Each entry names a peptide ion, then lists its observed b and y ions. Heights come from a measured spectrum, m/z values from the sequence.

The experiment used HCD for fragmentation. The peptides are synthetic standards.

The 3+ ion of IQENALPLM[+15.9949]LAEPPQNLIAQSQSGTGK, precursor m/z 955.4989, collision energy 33
147.113	8	y1
181.605	9	y4^2
204.134	8	y2
225.121	3	y5^2
242.150	12	b2
305.182	2	y3
362.203	9	y4
371.193	6	b3
449.235	11	y5
485.235	2	b4
556.273	20	b5
577.294	4	y6
664.326	17	y7
669.357	16	b6
714.876	5	y14^2
763.402	100	y15^2
766.409	5	b7
792.385	10	y8
863.422	40	y9
976.506	22	y10
1026.529	8	b9
1089.590	5	y11
1139.613	4	b10
1203.633	11	y12
1210.650	3	b11
1331.691	4	y13
1339.693	4	b12
1428.744	10	y14
1525.797	42	y15
1654.839	3	y16

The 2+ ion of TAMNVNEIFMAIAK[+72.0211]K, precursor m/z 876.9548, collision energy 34
147.113	79	y1
173.092	88	b2
304.133	30	b3
347.229	89	y2
418.175	25	b4
418.266	100	y3
517.244	28	b5
531.350	55	y4
602.387	56	y5
733.428	27	y6
760.329	16	b7
873.413	15	b8
880.496	47	y7
993.580	38	y8

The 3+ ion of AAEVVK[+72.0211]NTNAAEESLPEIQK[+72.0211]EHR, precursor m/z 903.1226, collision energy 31
143.081	54	b2
175.119	23	y1
272.124	81	b3
312.178	14	y2
371.193	73	b4
385.201	9	y5^2
441.220	14	y3
470.261	21	b5
506.265	9	y7^2
535.777	6	b10^2
554.791	46	y8^2
611.333	5	y9^2
641.337	15	y4
670.377	16	b6
719.370	8	y11^2
769.395	31	y5
819.410	10	y13^2
854.929	3	y14^2
885.468	20	b8
911.950	5	y15^2
962.474	11	y16^2
999.511	3	b9
1011.522	8	y7
1019.495	9	y17^2
1070.548	3	b10
1108.575	100	y8
1119.553	26	y18^2
1141.585	2	b11
1169.088	47	y19^2
1218.622	1	y20^2
1221.659	5	y9
1270.627	2	b12
1308.691	10	y10
1437.733	11	y11
1566.776	9	y12
1637.813	5	y13
1708.850	1	y14